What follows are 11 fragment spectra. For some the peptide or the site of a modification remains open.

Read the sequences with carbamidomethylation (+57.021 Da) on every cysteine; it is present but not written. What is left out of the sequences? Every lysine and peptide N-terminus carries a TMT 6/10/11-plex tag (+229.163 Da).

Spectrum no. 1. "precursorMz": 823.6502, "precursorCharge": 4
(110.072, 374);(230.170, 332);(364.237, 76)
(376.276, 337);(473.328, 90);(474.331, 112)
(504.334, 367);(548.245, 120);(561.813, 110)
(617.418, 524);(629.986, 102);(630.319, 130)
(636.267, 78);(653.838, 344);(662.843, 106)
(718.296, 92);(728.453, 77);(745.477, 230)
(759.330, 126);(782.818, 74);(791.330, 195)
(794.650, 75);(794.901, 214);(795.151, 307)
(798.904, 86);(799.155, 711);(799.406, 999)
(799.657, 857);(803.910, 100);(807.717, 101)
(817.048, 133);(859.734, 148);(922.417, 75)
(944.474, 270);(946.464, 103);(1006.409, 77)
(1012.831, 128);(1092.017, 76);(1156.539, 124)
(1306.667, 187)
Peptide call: KYQEDS(+79.97)DPERSDYEEHQLQK [probable, 90%]
Backbone bonds with an ion: 6 of 19
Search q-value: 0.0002
Taxon: Rattus norvegicus
Stretches of unproven order: K1-D5, S6-D7, P8-H16
Peaks accounted for: 110.07 imm(H) | 230.17 whole tag | 376.28 y1 | 504.33 y2 | 561.81 b5++ | 617.42 y3 | 629.99 y13+++ | 630.32 y13+++ isotope | 653.84 b7-H3PO4++ | 728.45 y4-NH3 | 745.48 y4 | 799.16 precursor-H3PO4++++ | 799.41 precursor-H3PO4++++ isotope | 799.66 precursor-H3PO4++++ 2nd isotope | 944.47 y13++ | 1092.02 b14-H3PO4++ | 1156.54 b15-H3PO4++ | 1306.67 b7-H3PO4

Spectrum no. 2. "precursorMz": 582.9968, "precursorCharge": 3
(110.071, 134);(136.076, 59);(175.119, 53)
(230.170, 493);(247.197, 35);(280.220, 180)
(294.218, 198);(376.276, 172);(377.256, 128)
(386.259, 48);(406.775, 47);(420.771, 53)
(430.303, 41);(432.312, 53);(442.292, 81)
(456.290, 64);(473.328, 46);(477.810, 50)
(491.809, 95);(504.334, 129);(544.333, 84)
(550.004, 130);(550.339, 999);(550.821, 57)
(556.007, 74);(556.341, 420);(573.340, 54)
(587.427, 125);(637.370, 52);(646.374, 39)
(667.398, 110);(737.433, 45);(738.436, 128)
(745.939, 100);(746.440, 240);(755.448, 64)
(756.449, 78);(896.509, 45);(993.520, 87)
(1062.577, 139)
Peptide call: KPS(+79.97)SAAYQK [probable, 90%]; else KPSS(+79.97)AAYQK [outside chance, 10%]
Backbone bonds with an ion: 6 of 8
Taxon: Rattus norvegicus
Stretches of unproven order: P2-S3, S4-A5
Peaks accounted for (first sequence): 136.08 imm(Y) | 230.17 whole tag | 294.22 b1++ | 376.28 y1 | 377.26 b3-H3PO4++ | 420.77 b4-H3PO4++ | 456.29 b5-H3PO4++ | 491.81 b6-H3PO4++ | 504.33 y2 | 550.34 precursor-H3PO4+++ | 573.34 b7-H3PO4++ | 587.43 b1 | 637.37 b8-H3PO4++ | 667.40 y3 | 738.44 y4 | 896.51 y6 | 1062.58 b6-H2O

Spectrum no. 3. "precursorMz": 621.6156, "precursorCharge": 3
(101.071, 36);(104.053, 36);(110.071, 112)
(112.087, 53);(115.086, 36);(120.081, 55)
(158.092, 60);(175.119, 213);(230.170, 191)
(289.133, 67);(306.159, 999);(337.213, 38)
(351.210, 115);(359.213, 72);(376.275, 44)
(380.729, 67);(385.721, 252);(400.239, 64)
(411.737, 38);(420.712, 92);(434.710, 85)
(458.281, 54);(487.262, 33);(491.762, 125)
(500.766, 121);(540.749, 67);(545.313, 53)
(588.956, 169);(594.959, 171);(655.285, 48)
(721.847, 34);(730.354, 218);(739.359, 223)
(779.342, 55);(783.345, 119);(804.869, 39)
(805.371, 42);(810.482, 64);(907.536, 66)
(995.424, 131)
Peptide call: EVSRS(+79.97)PDQFSDMR [secure, 99%]
Backbone bonds with an ion: 9 of 12
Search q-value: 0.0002
Stretches of unproven order: P6-D7, F9-D11
Peaks accounted for: 101.07 imm(Q) | 104.05 imm(M) | 112.09 imm(R-NH3) | 120.08 imm(F) | 158.09 y1-NH3 | 175.12 y1 | 230.17 whole tag | 289.13 y2-NH3 | 306.16 y2 | 351.21 b4++ | 359.21 b1 | 385.72 b5-H3PO4++ | 434.71 b5++ | 458.28 b2 | 491.76 b7-H3PO4++ | 540.75 b7++ | 545.31 b3 | 588.96 precursor-H3PO4+++ | 655.29 y5 | 730.35 b11-H3PO4++ | 779.34 b11++ | 783.35 y6 | 995.42 y8

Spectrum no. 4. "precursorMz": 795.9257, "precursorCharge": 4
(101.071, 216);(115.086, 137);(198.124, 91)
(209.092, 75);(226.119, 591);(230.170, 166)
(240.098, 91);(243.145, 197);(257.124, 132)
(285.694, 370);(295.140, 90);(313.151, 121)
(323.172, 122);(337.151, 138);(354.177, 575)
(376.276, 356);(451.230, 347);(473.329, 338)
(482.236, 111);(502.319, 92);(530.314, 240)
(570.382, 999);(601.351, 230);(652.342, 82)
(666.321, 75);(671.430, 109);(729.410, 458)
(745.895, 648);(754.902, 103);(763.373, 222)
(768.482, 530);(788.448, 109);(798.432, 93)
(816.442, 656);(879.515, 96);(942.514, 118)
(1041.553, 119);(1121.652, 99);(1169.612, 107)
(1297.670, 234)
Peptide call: GSGVAQSPQQQPPQQPSQPQQPTPPK [secure, 99%]
Backbone bonds with an ion: 13 of 25
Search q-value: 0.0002
Taxon: Rattus norvegicus
Stretches of unproven order: G1-V4, P8-Q9, P12-Q18, P19-Q21
Peaks accounted for: 101.07 imm(Q) | 198.12 int. PQ-CO | 226.12 int. PQ | 230.17 whole tag | 257.12 int. QQ | 285.69 y3++ | 295.14 int. QSP-H2O | 313.15 int. QSP | 323.17 int. QPP | 354.18 int. PQQ | 376.28 y1 | 451.23 int. QQPP | 473.33 y2 | 482.24 int. PQQQ | 502.32 a4 | 530.31 b4 | 570.38 y3 | 601.35 b5 | 666.32 int. PQQPSQ | 671.43 y4 | 729.41 b6 | 768.48 y5 | 788.45 a7 | 798.43 b7-H2O | 816.44 b7 | 879.52 y6-NH3 | 942.51 y15++ | 1041.55 b9 | 1121.65 y8 | 1169.61 b10 | 1297.67 b11

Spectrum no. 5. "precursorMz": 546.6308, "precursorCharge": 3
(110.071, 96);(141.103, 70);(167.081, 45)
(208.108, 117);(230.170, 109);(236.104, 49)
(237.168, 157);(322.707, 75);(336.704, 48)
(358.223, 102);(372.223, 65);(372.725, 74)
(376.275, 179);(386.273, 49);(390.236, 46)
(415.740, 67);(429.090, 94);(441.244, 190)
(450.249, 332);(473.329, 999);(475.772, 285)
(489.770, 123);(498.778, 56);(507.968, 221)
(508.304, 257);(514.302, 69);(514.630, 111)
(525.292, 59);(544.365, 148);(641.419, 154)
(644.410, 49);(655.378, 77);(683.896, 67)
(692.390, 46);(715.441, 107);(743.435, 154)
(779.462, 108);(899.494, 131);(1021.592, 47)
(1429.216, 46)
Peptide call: RGASAASS(+79.97)PAPK [probable, 95%]
Backbone bonds with an ion: 8 of 11
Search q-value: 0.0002
Taxon: Rattus norvegicus
Stretches of unproven order: G2-A5
Peaks accounted for: 230.17 whole tag | 237.17 y2++ | 336.70 b5++ | 372.22 b6++ | 376.28 y1 | 386.27 b1 | 415.74 b7++ | 450.25 b8-H3PO4++ | 473.33 y2 | 498.78 b9-H3PO4++ | 544.37 y3 | 641.42 y4 | 655.38 b5-NH3 | 715.44 a6 | 743.44 b6 | 899.49 b8-H3PO4

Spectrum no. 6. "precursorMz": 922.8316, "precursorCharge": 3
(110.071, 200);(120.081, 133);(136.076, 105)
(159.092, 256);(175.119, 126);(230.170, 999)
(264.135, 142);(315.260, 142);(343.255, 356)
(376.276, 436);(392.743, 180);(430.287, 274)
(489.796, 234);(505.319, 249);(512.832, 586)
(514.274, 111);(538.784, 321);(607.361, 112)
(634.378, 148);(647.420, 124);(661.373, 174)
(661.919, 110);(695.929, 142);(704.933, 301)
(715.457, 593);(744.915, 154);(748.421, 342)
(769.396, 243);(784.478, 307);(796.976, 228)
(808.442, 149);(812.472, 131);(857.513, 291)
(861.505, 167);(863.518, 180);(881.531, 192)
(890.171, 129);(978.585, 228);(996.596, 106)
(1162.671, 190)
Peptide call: LSPAKS(+79.97)PSLSPSPPS(+79.97)PIEK [probable, 95%]
Backbone bonds with an ion: 6 of 18
Taxon: Rattus norvegicus
Stretches of unproven order: P3-S12, P13-S15, P16-I17
Peaks accounted for: 230.17 whole tag | 315.26 a1 | 343.26 b1 | 376.28 y1 | 392.74 y5-H3PO4++ | 430.29 b2 | 489.80 y7-H3PO4++ | 505.32 y2 | 512.83 b6-H3PO4++ | 538.78 y7++ | 704.93 b10-H3PO4++ | 715.46 y4 | 744.92 b10-H2O++ | 784.48 y5-H3PO4 | 796.98 b12-H3PO4++ | 881.53 y6-H3PO4 | 890.17 precursor-H3PO4+++ | 978.59 y7-H3PO4 | 1162.67 y9-H3PO4

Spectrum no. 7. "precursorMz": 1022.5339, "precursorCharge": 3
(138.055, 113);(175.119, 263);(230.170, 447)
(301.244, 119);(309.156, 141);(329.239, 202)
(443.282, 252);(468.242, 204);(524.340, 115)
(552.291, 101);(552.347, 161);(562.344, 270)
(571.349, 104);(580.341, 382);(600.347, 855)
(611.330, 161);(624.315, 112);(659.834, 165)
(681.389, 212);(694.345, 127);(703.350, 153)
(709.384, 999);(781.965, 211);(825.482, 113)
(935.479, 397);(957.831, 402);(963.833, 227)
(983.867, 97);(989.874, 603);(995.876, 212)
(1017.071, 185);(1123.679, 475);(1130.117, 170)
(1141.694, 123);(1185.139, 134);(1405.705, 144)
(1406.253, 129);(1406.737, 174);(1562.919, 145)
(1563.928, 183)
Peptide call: VNHEPEPASGASPGATIPKS(+79.97)PSQLR [secure, 98%]
Backbone bonds with an ion: 12 of 24
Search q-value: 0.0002
Taxon: Rattus norvegicus
Stretches of unproven order: P5-E6, P7-A8, S9-G10, P13-I17, P18-S20, P21-L24
Peaks accounted for: 175.12 y1 | 230.17 whole tag | 301.24 a1 | 329.24 b1 | 443.28 b2 | 468.24 b6++ | 552.29 b8++ | 552.35 a3 | 562.34 y8-H3PO4++ | 580.34 b3 | 600.35 y5 | 611.33 y8++ | 624.32 b10++ | 659.83 b11++ | 681.39 a4 | 694.35 b12-H2O++ | 703.35 b12++ | 709.38 b4 | 781.97 y13-H3PO4++ | 825.48 y14-H3PO4++ | 935.48 b6 | 989.87 precursor-H3PO4+++ | 1017.07 y19-H3PO4++ | 1123.68 y8-H3PO4 | 1130.12 y21-H3PO4++ | 1405.71 b12 | 1562.92 y13-H3PO4 | 1563.93 y13-H3PO4 isotope

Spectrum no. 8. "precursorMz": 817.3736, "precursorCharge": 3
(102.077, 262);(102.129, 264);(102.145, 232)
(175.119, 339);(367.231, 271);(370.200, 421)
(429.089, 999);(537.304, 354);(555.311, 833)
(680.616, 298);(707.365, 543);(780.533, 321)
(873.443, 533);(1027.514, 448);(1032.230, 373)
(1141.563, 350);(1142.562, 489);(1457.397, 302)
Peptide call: HSTPSNSSNPSGPPS(+79.97)PNSPHR [probable, 85%]
Backbone bonds with an ion: 7 of 20
Taxon: Rattus norvegicus
Stretches of unproven order: S2-T3, P4-S5, N6-S8, P10-S15, P16-H20
Peaks accounted for: 175.12 y1 | 367.23 b1 | 370.20 b5++ | 537.30 b3-H2O | 555.31 b3 | 707.37 y6 | 873.44 y8-H3PO4 | 1027.51 b8 | 1141.56 b9 | 1142.56 b9 isotope

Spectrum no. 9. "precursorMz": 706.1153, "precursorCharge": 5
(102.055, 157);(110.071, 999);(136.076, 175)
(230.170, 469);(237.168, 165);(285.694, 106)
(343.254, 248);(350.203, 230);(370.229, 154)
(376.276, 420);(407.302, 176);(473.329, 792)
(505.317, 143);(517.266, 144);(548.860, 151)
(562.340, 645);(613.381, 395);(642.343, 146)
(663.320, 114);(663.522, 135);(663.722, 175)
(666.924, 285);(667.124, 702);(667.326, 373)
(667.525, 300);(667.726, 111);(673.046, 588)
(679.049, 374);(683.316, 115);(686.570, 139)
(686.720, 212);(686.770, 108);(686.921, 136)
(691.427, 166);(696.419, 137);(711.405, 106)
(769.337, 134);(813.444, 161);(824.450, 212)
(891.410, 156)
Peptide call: LPEEGGS(+79.97)SRAEDSS(+79.97)EGHEEEVLGGHGEK [outside chance, 25%]; else LPEEGGS(+79.97)SRAEDS(+79.97)SEGHEEEVLGGHGEK [outside chance, 20%]; else LPEEGGSS(+79.97)RAEDSS(+79.97)EGHEEEVLGGHGEK [outside chance, 20%]; else LPEEGGSS(+79.97)RAEDS(+79.97)SEGHEEEVLGGHGEK [outside chance, 15%]
Peaks accounted for (first sequence): 102.06 imm(E) | 110.07 imm(H) | 230.17 whole tag | 343.25 b1 | 350.20 y4++ | 376.28 y1 | 505.32 y2 | 517.27 y12+++ | 562.34 y3 | 642.34 y10++ | 769.34 b12++ | 813.44 y6

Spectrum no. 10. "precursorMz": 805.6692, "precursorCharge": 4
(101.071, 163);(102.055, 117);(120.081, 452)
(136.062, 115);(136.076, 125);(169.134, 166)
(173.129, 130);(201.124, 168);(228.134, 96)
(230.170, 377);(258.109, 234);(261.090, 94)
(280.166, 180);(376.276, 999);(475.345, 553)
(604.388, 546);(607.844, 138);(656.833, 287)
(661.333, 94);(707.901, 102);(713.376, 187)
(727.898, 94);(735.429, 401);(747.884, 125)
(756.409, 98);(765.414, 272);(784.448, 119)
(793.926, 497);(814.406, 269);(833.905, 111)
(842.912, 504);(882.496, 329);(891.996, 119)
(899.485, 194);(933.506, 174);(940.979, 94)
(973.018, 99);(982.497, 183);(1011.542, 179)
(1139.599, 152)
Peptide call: QKSLDS(+79.97)DLSDGPVTVQEFMEVK [uncertain, 50%]; else QKS(+79.97)LDSDLSDGPVTVQEFMEVK [uncertain, 45%]
Taxon: Rattus norvegicus
Peaks accounted for (first sequence): 101.07 imm(Q) | 102.06 imm(E) | 120.08 imm(F) | 173.13 int. SL-CO | 201.12 int. SL | 228.13 int. VQ | 230.17 whole tag | 258.11 int. QE | 261.09 int. ME | 376.28 y1 | 475.35 y2 | 604.39 y3 | 607.84 b7-H3PO4++ | 656.83 b7++ | 707.90 b9-H3PO4++ | 713.38 b8++ | 735.43 y4 | 747.88 b9-H2O++ | 765.41 b10-H3PO4++ | 793.93 b11-H3PO4++ | 814.41 b10++ | 833.91 b11-H2O++ | 842.91 b11++ | 882.50 y5 | 892.00 b13-H3PO4++ | 940.98 b13++ | 982.50 b14-H2O++ | 1011.54 y6 | 1139.60 y7

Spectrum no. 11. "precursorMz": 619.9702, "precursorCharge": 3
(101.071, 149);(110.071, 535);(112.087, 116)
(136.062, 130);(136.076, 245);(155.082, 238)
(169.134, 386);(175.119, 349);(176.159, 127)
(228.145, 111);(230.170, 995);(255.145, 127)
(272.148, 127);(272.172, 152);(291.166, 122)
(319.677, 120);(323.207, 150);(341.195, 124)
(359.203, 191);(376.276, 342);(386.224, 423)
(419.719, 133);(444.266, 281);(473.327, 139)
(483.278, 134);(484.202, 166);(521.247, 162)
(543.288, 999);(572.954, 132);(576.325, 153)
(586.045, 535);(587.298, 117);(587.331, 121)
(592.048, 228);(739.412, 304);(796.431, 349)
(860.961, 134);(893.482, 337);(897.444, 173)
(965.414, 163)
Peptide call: SS(+79.97)PPATDPGPVPSSPR [probable, 85%]; else S(+79.97)SPPATDPGPVPSSPR [outside chance, 15%]
Backbone bonds with an ion: 8 of 15
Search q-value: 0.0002
Taxon: Rattus norvegicus
Stretches of unproven order: S1-S2, P3-D7, P10-V11, P12-S13
Peaks accounted for (first sequence): 112.09 imm(R-NH3) | 175.12 y1 | 230.17 whole tag | 255.15 y2-NH3 | 272.15 y5++ | 272.17 y2 | 341.20 y3-H2O | 359.20 y3 | 386.22 b2-H3PO4 | 483.28 b3-H3PO4 | 484.20 b2 | 543.29 y5 | 739.41 y7 | 796.43 y8 | 893.48 y9 | 965.41 b7

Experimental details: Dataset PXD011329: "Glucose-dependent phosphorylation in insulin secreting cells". Sample: Rattus norvegicus. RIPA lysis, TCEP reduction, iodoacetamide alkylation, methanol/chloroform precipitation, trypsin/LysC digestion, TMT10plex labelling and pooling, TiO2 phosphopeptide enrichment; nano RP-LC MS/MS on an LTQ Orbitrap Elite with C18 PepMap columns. Digest: trypsin. Mass spectrometer used: LTQ Orbitrap Elite.